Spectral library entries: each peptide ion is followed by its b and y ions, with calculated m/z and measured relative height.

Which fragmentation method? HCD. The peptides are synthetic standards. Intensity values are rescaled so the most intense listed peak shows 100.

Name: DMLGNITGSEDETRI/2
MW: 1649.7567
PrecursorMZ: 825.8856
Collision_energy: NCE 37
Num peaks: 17
132.102 3 y1
247.075 46 b2
288.203 7 y2
360.159 12 b3
389.251 24 y3
417.180 4 b4
518.293 21 y4
531.223 7 b5
633.320 14 y5
644.307 5 b6
762.363 7 y6
849.395 12 y7
906.416 52 y8
1007.464 100 y9
1120.548 17 y10
1234.591 8 y11
1291.612 22 y12

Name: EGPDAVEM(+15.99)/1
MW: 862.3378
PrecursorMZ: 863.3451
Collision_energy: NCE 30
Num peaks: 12
166.053 44 y1
187.071 5 b2
284.124 67 b3
295.096 58 y2
394.164 40 y3
399.151 21 b4
465.201 14 y4
470.188 100 b5
569.257 74 b6
677.281 42 y6
698.299 28 b7
734.303 7 y7

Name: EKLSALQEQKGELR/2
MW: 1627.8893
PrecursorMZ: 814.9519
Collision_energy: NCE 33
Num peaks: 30
175.119 26 y1
258.145 29 b2
288.203 62 y2
371.229 64 b3
417.246 6 y3
458.261 11 b4
474.267 44 y4
494.265 4 y8++
529.298 14 b5
550.807 8 y9++
586.325 13 y10++
602.362 27 y5
629.841 51 y11++
642.382 11 b6
686.383 80 y12++
730.421 38 y6
750.431 31 y13++
770.441 8 b7
859.463 61 y7
899.483 6 b8
987.522 87 y8
1027.542 4 b9
1100.606 73 y9
1155.637 7 b10
1171.643 51 y10
1212.658 2 b11
1258.675 100 y11
1341.701 11 b12
1371.759 46 y12
1454.785 5 b13

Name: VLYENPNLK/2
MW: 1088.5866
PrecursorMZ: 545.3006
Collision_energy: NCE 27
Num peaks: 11
147.113 2 y1
213.160 29 b2
376.223 3 b3
439.224 12 y7++
471.293 13 y4
495.766 6 y8++
505.266 1 b4
585.336 15 y5
714.378 22 y6
877.441 100 y7
990.525 13 y8

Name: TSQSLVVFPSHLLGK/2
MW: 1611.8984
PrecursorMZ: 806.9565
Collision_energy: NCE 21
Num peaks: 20
147.113 5 y1
204.134 18 y2
317.146 8 b3
317.218 8 y3
404.178 15 b4
430.302 5 y4
517.262 30 b5
616.330 45 b6
648.887 2 y12++
712.917 22 y13++
715.398 32 b7
751.446 77 y7
756.433 8 y14++
862.467 18 b8
898.515 92 y8
997.583 100 y9
1096.651 80 y10
1209.735 15 y11
1296.767 20 y12
1409.779 12 b13

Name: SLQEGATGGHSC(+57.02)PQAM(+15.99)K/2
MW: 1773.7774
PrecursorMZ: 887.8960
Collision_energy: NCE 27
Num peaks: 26
201.123 40 b2
294.148 80 y2
329.182 40 b3
365.185 40 y3
458.225 20 b4
586.283 40 b6
590.297 100 y5
659.287 60 y13++
687.331 20 b7
723.809 60 y14++
741.326 40 b15++
750.327 40 y6
787.838 100 y15++
814.843 20 b16++
837.359 80 y7
938.433 60 b10
974.418 20 y8
1025.465 40 b11
1031.440 40 y9
1088.461 100 y10
1185.495 100 b12
1189.509 100 y11
1317.567 100 y13
1410.607 40 b14
1446.610 40 y14
1481.644 40 b15

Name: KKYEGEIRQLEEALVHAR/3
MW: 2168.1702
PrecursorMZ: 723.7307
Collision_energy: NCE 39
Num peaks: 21
129.102 100 b2++
175.119 62 y1
246.156 9 y2
257.197 6 b2
383.215 11 y3
420.261 2 b3
482.283 5 y4
595.367 5 y5
661.370 3 y11++
666.405 12 y6
717.912 18 y12++
782.434 2 y13++
795.447 8 y7
810.944 18 y14++
848.451 3 b7
875.466 12 y15++
924.490 8 y8
956.997 42 y16++
1021.045 16 y17++
1037.574 8 y9
1165.632 5 y10

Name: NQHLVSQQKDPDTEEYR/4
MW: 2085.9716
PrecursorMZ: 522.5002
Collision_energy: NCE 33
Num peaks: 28
175.119 29 y1
243.109 9 b2
296.664 4 b5++
338.182 82 y2
349.161 4 y5++
380.168 39 b3
393.535 1 b10+++
455.201 4 y7++
467.225 100 y3
493.252 48 b4
576.762 5 y9++
589.799 28 b10++
592.320 32 b5
596.267 58 y4
638.326 3 b11++
640.791 2 y10++
658.317 2 y16+++
695.839 21 b12++
697.315 45 y5
746.363 3 b13++
748.337 6 y12++
807.411 4 b7
812.342 7 y6
909.395 36 y7
935.469 6 b8
1024.422 9 y8
1152.517 1 y9
1178.591 2 b10

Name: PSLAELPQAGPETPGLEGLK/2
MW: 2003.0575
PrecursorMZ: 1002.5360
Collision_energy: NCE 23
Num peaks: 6
498.256 29 b5
611.340 86 b6
713.419 14 y7
907.488 29 b9
1097.584 29 y11
1393.732 100 y14

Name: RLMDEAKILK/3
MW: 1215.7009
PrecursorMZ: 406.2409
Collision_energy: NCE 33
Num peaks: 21
147.113 47 y1
187.144 4 y3++
201.120 2 b3++
251.192 3 y4++
260.197 31 y2
270.192 31 b2
286.710 8 y5++
373.281 19 y3
401.233 23 b3
422.721 2 b7++
479.263 16 b8++
501.376 13 y4
516.260 100 b4
535.805 3 b9++
572.413 10 y5
645.302 53 b5
701.456 2 y6
716.340 42 b6
816.483 3 y7
844.435 22 b7
957.519 3 b8